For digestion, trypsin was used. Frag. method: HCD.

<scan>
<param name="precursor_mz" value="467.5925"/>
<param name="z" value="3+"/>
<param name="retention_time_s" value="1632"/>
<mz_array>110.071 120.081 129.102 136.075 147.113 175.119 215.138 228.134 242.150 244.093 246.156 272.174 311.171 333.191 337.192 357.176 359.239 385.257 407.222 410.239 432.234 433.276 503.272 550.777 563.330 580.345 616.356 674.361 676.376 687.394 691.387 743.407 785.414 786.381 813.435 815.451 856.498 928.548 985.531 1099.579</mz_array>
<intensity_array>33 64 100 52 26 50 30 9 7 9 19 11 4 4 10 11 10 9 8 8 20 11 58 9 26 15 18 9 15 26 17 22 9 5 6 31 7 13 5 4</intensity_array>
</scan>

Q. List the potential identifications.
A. GTEGKIQAIAWAR [almost certain]

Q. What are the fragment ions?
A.
175.119,y1
246.156,y2
432.234,y3
503.272,y4
616.356,y5
687.394,y6
785.414,b8
815.451,y7

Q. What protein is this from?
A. CTP synthase 1 (CTPS1, P17812), residues 377 to 389.